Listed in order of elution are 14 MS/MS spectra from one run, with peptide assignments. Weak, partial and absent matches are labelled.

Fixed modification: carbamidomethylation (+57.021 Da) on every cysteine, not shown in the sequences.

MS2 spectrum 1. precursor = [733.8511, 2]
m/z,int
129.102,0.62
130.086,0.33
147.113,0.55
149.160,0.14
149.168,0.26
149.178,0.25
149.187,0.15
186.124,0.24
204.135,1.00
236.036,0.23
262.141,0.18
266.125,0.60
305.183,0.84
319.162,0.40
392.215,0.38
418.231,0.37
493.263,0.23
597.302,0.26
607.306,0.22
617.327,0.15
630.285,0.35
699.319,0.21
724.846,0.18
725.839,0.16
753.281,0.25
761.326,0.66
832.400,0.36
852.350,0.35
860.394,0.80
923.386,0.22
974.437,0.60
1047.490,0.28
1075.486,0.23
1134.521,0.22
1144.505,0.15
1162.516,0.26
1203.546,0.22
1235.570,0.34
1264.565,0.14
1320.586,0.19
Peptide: SADRAEMVNTSTGK, probability 99%
Formula: C57H99N19O24S
Mass error: +3.1 ppm
Labelled peaks:
147.113	y1 +K
204.135	y2 +G
305.183	y3 +T
392.215	y4 +S
493.263	y5 +T
607.306	y6 +N
597.302	y11²⁺
630.285	b6
761.326	b7 +M
860.394	b8 +V
974.437	b9 +N
1075.486	b10 +T
1162.516	b11 +S
1320.586	b13 +TG
129.102	y1-H2O
130.086	y1-NH3
186.124	y2-H2O
1144.505	b11-H2O
832.400	a8
1047.490	a10
1134.521	a11
724.846	precursor-H2O²⁺

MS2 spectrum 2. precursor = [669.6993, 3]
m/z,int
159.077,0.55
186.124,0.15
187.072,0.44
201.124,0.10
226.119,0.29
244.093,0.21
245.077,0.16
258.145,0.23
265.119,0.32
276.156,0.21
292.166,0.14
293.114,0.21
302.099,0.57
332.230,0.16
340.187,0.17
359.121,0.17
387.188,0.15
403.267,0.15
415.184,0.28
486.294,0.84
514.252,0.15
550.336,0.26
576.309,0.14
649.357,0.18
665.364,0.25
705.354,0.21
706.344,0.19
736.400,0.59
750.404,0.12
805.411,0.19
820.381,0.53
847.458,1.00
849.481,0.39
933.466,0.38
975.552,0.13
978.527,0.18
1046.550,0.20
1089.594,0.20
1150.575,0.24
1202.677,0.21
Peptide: YKGEDLVLNKPTYPLEK, probability 99%
Formula: C93H147N21O28
Mass error: +1.8 ppm
Labelled peaks:
276.156	y2 +EK
486.294	y4 +PL
649.357	y5 +Y
750.404	y6 +T
847.458	y7 +P
975.552	y8 +K
1089.594	y9 +N
1202.677	y10 +L
292.166	b2 +YK
706.344	b6
805.411	b7 +V
258.145	y2-H2O
302.099	int(GED)
340.187	int(PLE)
415.184	int(GEDL)
Further peaks fit a co-eluting peptide: DAGDELADFAGKK/2 at m/z 668.82, with b2 187.072, b3 244.093, y3 332.230, b4 359.121, y4 403.267, y5 550.336, y6 665.364, y7 736.400, y8 849.481, y9 978.527, y11 1150.575

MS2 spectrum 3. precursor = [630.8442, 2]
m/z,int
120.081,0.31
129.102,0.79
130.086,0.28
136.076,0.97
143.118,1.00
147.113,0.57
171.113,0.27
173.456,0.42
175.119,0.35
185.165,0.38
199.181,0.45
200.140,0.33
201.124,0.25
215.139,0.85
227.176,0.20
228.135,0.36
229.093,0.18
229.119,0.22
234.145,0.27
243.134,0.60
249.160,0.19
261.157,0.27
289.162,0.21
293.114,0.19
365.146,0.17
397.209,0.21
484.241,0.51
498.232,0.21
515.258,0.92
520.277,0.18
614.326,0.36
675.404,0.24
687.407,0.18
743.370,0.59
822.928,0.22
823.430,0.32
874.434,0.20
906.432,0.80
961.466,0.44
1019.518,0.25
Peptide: NGTEALLTSINK, probability 90%
Formula: C53H93N15O20
Mass error: +1.4 ppm
Labelled peaks:
147.113	y1 +K
261.157	y2 +N
675.404	y6
129.102	y1-H2O
130.086	y1-NH3
Further peaks fit a co-eluting peptide: GIMSYNLSYSK/2 at m/z 631.81, with b2 171.113, y2 234.145, y3 397.209, y4 484.241, y7 874.434, y8 961.466

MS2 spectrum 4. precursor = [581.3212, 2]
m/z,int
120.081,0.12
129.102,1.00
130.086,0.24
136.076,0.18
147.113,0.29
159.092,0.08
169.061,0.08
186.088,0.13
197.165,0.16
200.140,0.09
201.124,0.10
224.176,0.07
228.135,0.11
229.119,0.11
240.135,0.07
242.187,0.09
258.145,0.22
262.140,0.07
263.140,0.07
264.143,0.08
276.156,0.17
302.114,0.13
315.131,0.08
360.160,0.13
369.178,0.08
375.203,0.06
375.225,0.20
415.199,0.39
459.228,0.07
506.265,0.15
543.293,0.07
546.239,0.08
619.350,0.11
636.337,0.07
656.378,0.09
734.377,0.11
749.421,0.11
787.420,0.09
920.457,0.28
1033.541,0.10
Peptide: KLWDIMVEK, probability 99%
Formula: C54H88N12O14S
Mass error: +1.3 ppm
Labelled peaks:
147.113	y1 +K
276.156	y2 +E
375.225	y3 +V
506.265	y4 +M
619.350	y5 +I
734.377	y6 +D
920.457	y7 +W
1033.541	y8 +L
242.187	b2 +KL
543.293	b4 +WD
656.378	b5 +I
787.420	b6 +M
129.102	y1-H2O
130.086	y1-NH3
258.145	y2-H2O
224.176	b2-H2O
201.124	int(DI-CO)
229.119	int(DI)
302.114	int(WD)
360.160	int(DIM)
415.199	int(LWD)
459.228	int(DIMV)
546.239	int(WDIM)
159.092	imm W

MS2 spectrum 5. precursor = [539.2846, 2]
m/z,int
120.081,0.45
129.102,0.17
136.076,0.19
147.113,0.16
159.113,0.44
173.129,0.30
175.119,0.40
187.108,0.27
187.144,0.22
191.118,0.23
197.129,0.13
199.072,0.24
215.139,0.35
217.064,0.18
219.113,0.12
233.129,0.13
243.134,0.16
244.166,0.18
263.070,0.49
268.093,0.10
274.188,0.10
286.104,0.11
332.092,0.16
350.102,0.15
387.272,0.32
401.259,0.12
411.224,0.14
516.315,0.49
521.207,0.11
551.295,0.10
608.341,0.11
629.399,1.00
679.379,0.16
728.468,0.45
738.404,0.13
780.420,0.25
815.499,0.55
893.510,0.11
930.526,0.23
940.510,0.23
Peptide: M(ox)DSVLELVR, probability 99%
Formula: C45H80N12O16S
Mass error: +1.0 ppm
Labelled peaks:
175.119	y1 +R
274.188	y2 +V
387.272	y3 +L
516.315	y4 +E
629.399	y5 +L
728.468	y6 +V
815.499	y7 +S
930.526	y8 +D
263.070	b2 +M(ox)D
350.102	b3 +S
199.072	b2-CH4SO
286.104	b3-CH4SO
332.092	b3-H2O
159.113	int(SV-CO)
187.108	int(SV)
215.139	int(LE-CO)
243.134	int(LE)

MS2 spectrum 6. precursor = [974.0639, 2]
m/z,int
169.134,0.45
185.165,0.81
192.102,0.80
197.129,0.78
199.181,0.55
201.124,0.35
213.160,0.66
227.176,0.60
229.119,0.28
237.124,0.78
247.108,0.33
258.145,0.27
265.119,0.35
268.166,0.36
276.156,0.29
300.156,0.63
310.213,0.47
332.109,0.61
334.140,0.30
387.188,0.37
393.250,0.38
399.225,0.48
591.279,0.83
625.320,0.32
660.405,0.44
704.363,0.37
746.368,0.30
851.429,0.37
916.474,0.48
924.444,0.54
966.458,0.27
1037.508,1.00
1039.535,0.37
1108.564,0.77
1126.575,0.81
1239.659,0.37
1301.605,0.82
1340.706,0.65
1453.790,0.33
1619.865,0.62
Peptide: IIAPVITISYTDTGINKK, probability 90%
Formula: C89H151N21O27
Mass error: +2.3 ppm
Labelled peaks:
660.405	y6
1039.535	y9 +YTD
1126.575	y10 +S
1239.659	y11 +I
1340.706	y12 +T
1453.790	y13 +I
227.176	b2 +II
1108.564	y10-H2O
199.181	a2
268.166	int(APV)
310.213	int(PVI)
387.188	int(DTGI)

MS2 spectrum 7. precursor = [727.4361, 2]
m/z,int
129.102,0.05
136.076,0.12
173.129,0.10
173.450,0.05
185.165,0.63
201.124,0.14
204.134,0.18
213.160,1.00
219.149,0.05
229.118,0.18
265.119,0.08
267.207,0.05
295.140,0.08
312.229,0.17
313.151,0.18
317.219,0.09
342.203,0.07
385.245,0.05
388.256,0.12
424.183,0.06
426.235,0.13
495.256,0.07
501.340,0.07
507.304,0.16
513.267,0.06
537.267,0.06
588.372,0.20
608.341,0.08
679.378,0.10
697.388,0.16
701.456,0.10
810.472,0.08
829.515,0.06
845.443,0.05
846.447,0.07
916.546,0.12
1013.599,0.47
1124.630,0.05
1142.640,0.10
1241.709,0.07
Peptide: VLVEPSQLSLAIGK, probability 99%
Formula: C66H116N16O20
Mass error: +1.7 ppm
Labelled peaks:
204.134	y2 +GK
317.219	y3 +I
388.256	y4 +A
501.340	y5 +L
588.372	y6 +S
701.456	y7 +L
829.515	y8 +Q
916.546	y9 +S
1013.599	y10 +P
507.304	y10²⁺
1142.640	y11 +E
1241.709	y12 +V
213.160	b2 +VL
312.229	b3 +V
129.102	y1-H2O
1124.630	y11-H2O
185.165	a2
173.129	int(LS-CO)
201.124	int(LS)
229.118	int(VE)
295.140	int(PSQ-H2O)
313.151	int(PSQ)
342.203	int(LVE)
385.245	int(LSLA)
426.235	int(PSQL)
513.267	int(PSQLS)

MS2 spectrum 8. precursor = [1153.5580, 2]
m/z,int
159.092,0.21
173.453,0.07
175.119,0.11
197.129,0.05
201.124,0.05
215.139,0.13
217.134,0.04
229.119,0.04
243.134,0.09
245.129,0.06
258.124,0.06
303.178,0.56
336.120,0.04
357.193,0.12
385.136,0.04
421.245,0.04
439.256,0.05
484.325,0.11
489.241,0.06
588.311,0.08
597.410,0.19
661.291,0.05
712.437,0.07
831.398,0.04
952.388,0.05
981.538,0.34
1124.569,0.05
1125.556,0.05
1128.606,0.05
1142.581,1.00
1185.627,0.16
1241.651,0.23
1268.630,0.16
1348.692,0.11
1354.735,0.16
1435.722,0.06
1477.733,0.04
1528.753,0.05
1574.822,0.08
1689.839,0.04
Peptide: VAWMEDGYLVPTLNEAVDQR, probability 98%
Formula: C102H156N26O33S
Mass error: -1.5 ppm
Labelled peaks:
175.119	y1 +R
303.178	y2 +Q
588.311	y5 +AVD
831.398	y7 +NE
1142.581	y10 +PTL
1241.651	y11 +V
1354.735	y12 +L
1574.822	y14 +GY
1689.839	y15 +D
357.193	b3 +VAW
952.388	b8
1124.569	y10-H2O
1125.556	y10-NH3
197.129	int(VP)
215.139	int(TL)
258.124	int(AW)
336.120	int(DGY)
159.092	imm W

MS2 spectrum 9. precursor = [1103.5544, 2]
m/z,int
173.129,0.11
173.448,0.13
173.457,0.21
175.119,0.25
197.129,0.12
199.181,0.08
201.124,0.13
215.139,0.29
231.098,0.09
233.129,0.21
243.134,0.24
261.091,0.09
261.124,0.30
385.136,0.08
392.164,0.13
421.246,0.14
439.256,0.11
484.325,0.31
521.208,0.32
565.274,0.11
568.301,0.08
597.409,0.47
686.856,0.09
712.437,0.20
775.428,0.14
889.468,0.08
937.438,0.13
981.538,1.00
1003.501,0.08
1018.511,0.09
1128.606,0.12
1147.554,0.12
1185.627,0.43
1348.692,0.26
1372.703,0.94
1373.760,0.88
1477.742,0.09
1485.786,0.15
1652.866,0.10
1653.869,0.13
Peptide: SLPYMELPKEENPFLGWR, probability 90%
Formula: C103H152N24O28S
Mass error: +0.6 ppm
Labelled peaks:
175.119	y1 +R
775.428	y6
889.468	y7 +N
1018.511	y8 +E
1147.554	y9 +E
1372.703	y11 +PK
686.856	y11²⁺
1485.786	y12 +L
1003.501	y16²⁺
201.124	b2 +SL
565.274	y9-H2O²⁺
173.129	a2
392.164	int(PYM)
521.208	int(PYME)

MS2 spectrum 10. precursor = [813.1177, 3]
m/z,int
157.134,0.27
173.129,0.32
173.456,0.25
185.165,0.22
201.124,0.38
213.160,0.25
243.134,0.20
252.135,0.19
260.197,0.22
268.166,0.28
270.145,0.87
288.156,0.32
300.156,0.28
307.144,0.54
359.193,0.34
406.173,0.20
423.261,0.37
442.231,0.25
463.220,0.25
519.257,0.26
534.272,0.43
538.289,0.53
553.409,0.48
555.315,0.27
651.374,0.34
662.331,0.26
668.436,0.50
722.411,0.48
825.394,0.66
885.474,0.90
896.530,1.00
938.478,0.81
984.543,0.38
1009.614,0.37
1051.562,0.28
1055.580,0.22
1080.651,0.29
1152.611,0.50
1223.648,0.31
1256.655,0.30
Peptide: KVILVDPMLATGGSAVYAIDYLK, probability 99%
Formula: C113H185N25O32S
Mass error: -1.0 ppm
Labelled peaks:
260.197	y2 +LK
423.261	y3 +Y
538.289	y4 +D
651.374	y5 +I
722.411	y6 +A
885.474	y7 +Y
984.543	y8 +V
1055.580	y9 +A
1256.655	y12 +GGS
553.409	b5
668.436	b6 +D
896.530	b8 +PM
1009.614	b9 +L
1080.651	b10 +A
185.165	int(VI-CO)
213.160	int(VI)
300.156	int(AID)
463.220	int(YAID)
Further peaks fit a co-eluting peptide: ISSLATIIYQNICK/2 at m/z 812.44, with b2 201.124, b3 288.156, y2 307.144, y4 534.272, y5 662.331, y6 825.394, y7 938.478, y8 1051.562, y9 1152.611, y10 1223.648

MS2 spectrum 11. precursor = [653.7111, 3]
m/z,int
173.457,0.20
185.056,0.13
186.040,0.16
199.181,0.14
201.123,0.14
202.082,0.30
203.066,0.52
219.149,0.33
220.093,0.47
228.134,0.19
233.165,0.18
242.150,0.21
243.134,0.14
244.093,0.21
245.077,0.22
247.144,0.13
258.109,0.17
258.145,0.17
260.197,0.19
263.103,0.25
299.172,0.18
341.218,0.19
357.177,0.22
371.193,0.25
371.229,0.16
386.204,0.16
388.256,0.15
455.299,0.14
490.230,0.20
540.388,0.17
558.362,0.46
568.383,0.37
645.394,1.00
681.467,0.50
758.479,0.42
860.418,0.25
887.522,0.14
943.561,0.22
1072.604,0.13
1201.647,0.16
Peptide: KVNLLIFDEELSGLQLK, probability 99%
Formula: C90H151N21O27
Mass error: +1.3 ppm
Labelled peaks:
260.197	y2 +LK
388.256	y3 +Q
558.362	y5 +GL
645.394	y6 +S
758.479	y7 +L
887.522	y8 +E
455.299	b4
568.383	b5 +L
681.467	b6 +I
943.561	b8 +FD
1072.604	b9 +E
1201.647	b10 +E
371.229	y3-NH3
219.149	b4-H2O²⁺
540.388	a5
201.123	int(LS)
228.134	int(NL)
242.150	int(LQ)
243.134	int(EL)
245.077	int(DE)
258.145	int(LSG)
263.103	int(FD)
299.172	int(GLQ)
341.218	int(NLL)
386.204	int(SGLQ)

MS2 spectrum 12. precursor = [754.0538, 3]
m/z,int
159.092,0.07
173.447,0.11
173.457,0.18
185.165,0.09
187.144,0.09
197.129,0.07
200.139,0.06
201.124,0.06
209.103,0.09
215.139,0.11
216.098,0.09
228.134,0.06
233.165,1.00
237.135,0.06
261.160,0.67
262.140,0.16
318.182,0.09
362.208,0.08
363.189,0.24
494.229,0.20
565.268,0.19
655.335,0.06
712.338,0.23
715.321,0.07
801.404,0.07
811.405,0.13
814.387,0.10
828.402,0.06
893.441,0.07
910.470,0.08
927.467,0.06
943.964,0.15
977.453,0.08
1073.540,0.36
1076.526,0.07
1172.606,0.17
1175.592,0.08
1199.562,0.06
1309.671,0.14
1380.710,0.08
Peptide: IFITNAGYAHVYVVFAMTDK, probability 99%
Formula: C107H158N24O28S
Mass error: -0.1 ppm
Labelled peaks:
262.140	y2 +DK
363.189	y3 +T
494.229	y4 +M
565.268	y5 +A
712.338	y6 +F
811.405	y7 +V
910.470	y8 +V
1073.540	y9 +Y
1172.606	y10 +V
1309.671	y11 +H
655.335	y11²⁺
1380.710	y12 +A
893.441	y16²⁺
943.964	y17²⁺ +T
261.160	b2 +IF
233.165	a2
187.144	int(IT-CO)
197.129	int(IT-H2O)
209.103	int(AH)
215.139	int(IT)
216.098	int(TN)
237.135	int(HV)
318.182	int(VFA)
362.208	int(FIT)

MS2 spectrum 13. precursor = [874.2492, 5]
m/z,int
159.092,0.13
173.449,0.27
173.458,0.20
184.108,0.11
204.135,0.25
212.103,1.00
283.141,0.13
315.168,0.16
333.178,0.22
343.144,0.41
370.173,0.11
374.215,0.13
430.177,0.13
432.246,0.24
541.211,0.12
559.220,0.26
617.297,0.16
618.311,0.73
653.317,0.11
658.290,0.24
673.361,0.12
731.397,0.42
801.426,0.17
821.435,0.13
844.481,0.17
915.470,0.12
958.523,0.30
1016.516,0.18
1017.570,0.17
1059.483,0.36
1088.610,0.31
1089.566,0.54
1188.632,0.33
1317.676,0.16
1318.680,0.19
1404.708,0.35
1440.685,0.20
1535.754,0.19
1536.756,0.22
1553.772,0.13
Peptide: EAISYAIDQKPIIDTVFLGAGEPANSIIGPNIWGYYDVEK, probability 60%
Labelled peaks:
653.317	y5
1059.483	y8 +WGY
1440.685	y12
1553.772	y13 +I
1535.754	y13-H2O
1536.756	y13-NH3
617.297	b6-H2O
821.435	b15-NH3²⁺
159.092	imm W

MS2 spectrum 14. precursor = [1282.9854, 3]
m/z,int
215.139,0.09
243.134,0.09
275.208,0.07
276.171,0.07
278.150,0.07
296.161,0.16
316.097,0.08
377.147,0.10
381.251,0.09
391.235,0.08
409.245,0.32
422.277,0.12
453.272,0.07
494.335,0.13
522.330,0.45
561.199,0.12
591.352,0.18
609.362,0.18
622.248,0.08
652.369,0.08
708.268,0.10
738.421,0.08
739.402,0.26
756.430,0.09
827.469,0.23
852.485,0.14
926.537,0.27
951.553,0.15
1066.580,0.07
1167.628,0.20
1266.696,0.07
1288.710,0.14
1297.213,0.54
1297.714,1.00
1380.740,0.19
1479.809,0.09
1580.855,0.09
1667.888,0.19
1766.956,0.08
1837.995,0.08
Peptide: DSMSGTFNDISVPPTLISFAVSTVNVTDVISTEFKK, probability 90%
Formula: C171H272N40O58S
Mass error: +1.5 ppm
Labelled peaks:
275.208	y2 +KK
422.277	y3 +F
652.369	y5 +TE
739.402	y6 +S
852.485	y7 +I
951.553	y8 +V
1066.580	y9 +D
1167.628	y10 +T
1266.696	y11 +V
1380.740	y12 +N
1479.809	y13 +V
1580.855	y14 +T
1667.888	y15 +S
1766.956	y16 +V
1837.995	y17 +A
1297.213	y24²⁺
1288.710	y24-NH3²⁺
316.097	b3-H2O
561.199	b6-H2O
708.268	b7-H2O
215.139	int(TL)
276.171	int(FK)
278.150	int(PPT-H2O)
296.161	int(PPT)
377.147	int(FND)
409.245	int(PPTL)
522.330	int(PPTLI)
609.362	int(PPTLIS)
1297.714	y24²⁺ 13C

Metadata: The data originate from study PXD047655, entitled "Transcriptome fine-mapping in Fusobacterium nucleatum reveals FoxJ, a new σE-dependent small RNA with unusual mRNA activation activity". organism=Fusobacterium nucleatum subsp. nucleatum ATCC 23726. Recorded for this sample: strain: ATCC 23726; material: cells; genome: NZ_CP028109.1. Cleaved with trypsin. How were the spectra acquired? On Orbitrap Fusion, using HCD.